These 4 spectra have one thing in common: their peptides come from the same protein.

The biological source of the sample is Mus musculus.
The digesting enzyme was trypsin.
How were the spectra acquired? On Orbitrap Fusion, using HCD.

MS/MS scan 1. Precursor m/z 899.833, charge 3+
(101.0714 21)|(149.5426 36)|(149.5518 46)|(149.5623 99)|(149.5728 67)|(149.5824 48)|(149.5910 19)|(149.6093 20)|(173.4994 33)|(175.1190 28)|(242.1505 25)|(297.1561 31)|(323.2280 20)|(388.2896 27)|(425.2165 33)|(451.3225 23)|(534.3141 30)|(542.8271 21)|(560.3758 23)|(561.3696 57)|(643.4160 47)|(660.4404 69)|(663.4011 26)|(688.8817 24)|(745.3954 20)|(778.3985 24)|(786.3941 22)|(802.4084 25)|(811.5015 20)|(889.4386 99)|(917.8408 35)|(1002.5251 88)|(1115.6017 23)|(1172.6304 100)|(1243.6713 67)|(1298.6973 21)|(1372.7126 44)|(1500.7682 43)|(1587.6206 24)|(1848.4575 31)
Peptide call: QK[+304.2071]VPAQQLQEAGILSQEELQR, near certain
Explained peaks:
(101.0714 21) [a1]|(149.5426 36) [none]|(149.5518 46) [none]|(149.5623 99) [none]|(149.5728 67) [none]|(149.5824 48) [none]|(149.5910 19) [none]|(149.6093 20) [none]|(173.4994 33) [none]|(175.1190 28) [y1]|(242.1505 25) [int QL]|(297.1561 31) [int PAQ]|(323.2280 20) [none]|(388.2896 27) [none]|(425.2165 33) [int PAQQ]|(451.3225 23) [none]|(534.3141 30) [b7-NH3^2+]|(542.8271 21) [b7^2+]|(560.3758 23) [none]|(561.3696 57) [b2]|(643.4160 47) [b3-NH3]|(660.4404 69) [b3]|(663.4011 26) [b9^2+]|(688.8817 24) [none]|(745.3954 20) [none]|(778.3985 24) [none]|(786.3941 22) [none]|(802.4084 25) [y6]|(811.5015 20) [b5-NH3]|(889.4386 99) [y7]|(917.8408 35) [none]|(1002.5251 88) [y8]|(1115.6017 23) [y9]|(1172.6304 100) [y10]|(1243.6713 67) [y11]|(1298.6973 21) [none]|(1372.7126 44) [y12]|(1500.7682 43) [y13]|(1587.6206 24) [none]|(1848.4575 31) [none]

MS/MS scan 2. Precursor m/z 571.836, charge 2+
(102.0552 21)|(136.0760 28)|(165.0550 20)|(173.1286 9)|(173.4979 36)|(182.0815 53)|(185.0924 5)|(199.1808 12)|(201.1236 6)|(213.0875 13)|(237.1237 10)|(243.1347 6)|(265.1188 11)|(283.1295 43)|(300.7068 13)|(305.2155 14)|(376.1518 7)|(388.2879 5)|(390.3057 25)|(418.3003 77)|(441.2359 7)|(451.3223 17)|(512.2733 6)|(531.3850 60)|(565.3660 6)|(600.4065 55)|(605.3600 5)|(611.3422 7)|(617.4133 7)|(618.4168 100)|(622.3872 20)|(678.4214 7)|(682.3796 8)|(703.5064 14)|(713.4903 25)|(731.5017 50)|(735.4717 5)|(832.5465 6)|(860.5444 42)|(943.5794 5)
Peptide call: [+304.2071]-IISLETY, near certain
Explained peaks:
(102.0552 21) [imm(E)]|(136.0760 28) [imm(Y)]|(165.0550 20) [none]|(173.1286 9) [int IS-CO]|(173.4979 36) [none]|(182.0815 53) [y1]|(185.0924 5) [none]|(199.1808 12) [none]|(201.1236 6) [int IS]|(213.0875 13) [none]|(237.1237 10) [none]|(243.1347 6) [int LE]|(265.1188 11) [y2-H2O]|(283.1295 43) [y2]|(300.7068 13) [none]|(305.2155 14) [tag ion]|(376.1518 7) [none]|(388.2879 5) [none]|(390.3057 25) [a1]|(418.3003 77) [b1]|(441.2359 7) [none]|(451.3223 17) [none]|(512.2733 6) [none]|(531.3850 60) [b2]|(565.3660 6) [none]|(600.4065 55) [b3-H2O]|(605.3600 5) [none]|(611.3422 7) [none]|(617.4133 7) [none]|(618.4168 100) [b3]|(622.3872 20) [none]|(678.4214 7) [none]|(682.3796 8) [none]|(703.5064 14) [a4]|(713.4903 25) [b4-H2O]|(731.5017 50) [b4]|(735.4717 5) [none]|(832.5465 6) [a5]|(860.5444 42) [b5]|(943.5794 5) [b6-H2O]

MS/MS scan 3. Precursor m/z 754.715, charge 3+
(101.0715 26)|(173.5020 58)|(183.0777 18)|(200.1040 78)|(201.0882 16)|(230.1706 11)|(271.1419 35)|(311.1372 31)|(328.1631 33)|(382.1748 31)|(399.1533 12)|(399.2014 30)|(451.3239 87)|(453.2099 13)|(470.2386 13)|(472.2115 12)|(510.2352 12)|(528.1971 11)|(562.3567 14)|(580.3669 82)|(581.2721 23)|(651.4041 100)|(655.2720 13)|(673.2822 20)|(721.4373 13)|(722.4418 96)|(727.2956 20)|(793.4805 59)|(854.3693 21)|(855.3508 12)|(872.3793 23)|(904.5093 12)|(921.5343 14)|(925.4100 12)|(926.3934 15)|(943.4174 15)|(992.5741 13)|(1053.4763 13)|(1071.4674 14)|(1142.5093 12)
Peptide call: QSAEEQAQAQAQAQAAAEK[+304.2071], near certain
Explained peaks:
(101.0715 26) [a1]|(173.5020 58) [none]|(183.0777 18) [int AE-H2O]|(200.1040 78) [int QA]|(201.0882 16) [int AE]|(230.1706 11) [none]|(271.1419 35) [int AQA]|(311.1372 31) [none]|(328.1631 33) [int QAQ]|(382.1748 31) [none]|(399.1533 12) [b4-NH3]|(399.2014 30) [int QAQA]|(451.3239 87) [y1]|(453.2099 13) [none]|(470.2386 13) [none]|(472.2115 12) [none]|(510.2352 12) [none]|(528.1971 11) [b5-NH3]|(562.3567 14) [y2-H2O]|(580.3669 82) [y2]|(581.2721 23) [none]|(651.4041 100) [y3]|(655.2720 13) [b6-H2O]|(673.2822 20) [b6]|(721.4373 13) [none]|(722.4418 96) [y4]|(727.2956 20) [b7-NH3]|(793.4805 59) [y5]|(854.3693 21) [b8-H2O]|(855.3508 12) [b8-NH3]|(872.3793 23) [b8]|(904.5093 12) [y6-NH3]|(921.5343 14) [y6]|(925.4100 12) [b9-H2O]|(926.3934 15) [b9-NH3]|(943.4174 15) [b9]|(992.5741 13) [y7]|(1053.4763 13) [b10-H2O]|(1071.4674 14) [b10]|(1142.5093 12) [b11]

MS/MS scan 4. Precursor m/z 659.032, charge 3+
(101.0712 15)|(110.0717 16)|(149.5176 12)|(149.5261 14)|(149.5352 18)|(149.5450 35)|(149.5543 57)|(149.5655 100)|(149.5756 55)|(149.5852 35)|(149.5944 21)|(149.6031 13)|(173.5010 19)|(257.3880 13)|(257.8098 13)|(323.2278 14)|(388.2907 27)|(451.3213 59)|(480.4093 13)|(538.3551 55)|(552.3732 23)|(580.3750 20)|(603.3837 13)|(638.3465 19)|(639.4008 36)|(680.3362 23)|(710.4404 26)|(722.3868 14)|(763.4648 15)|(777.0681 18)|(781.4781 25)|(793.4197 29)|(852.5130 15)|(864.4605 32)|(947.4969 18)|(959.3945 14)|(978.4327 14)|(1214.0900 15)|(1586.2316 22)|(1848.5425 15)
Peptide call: AALAHSEIATTQAASTK[+304.2071], near certain
Explained peaks:
(101.0712 15) [imm(Q)]|(110.0717 16) [imm(H)]|(149.5176 12) [none]|(149.5261 14) [none]|(149.5352 18) [none]|(149.5450 35) [none]|(149.5543 57) [none]|(149.5655 100) [none]|(149.5756 55) [none]|(149.5852 35) [none]|(149.5944 21) [none]|(149.6031 13) [none]|(173.5010 19) [none]|(257.3880 13) [none]|(257.8098 13) [none]|(323.2278 14) [none]|(388.2907 27) [none]|(451.3213 59) [y1]|(480.4093 13) [none]|(538.3551 55) [none]|(552.3732 23) [y2]|(580.3750 20) [none]|(603.3837 13) [none]|(638.3465 19) [none]|(639.4008 36) [y3]|(680.3362 23) [b7]|(710.4404 26) [y4]|(722.3868 14) [none]|(763.4648 15) [y5-H2O]|(777.0681 18) [none]|(781.4781 25) [y5]|(793.4197 29) [b8]|(852.5130 15) [none]|(864.4605 32) [b9]|(947.4969 18) [b10-H2O]|(959.3945 14) [none]|(978.4327 14) [none]|(1214.0900 15) [none]|(1586.2316 22) [none]|(1848.5425 15) [none]

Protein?
Plectin (Plec, Q9QXS1).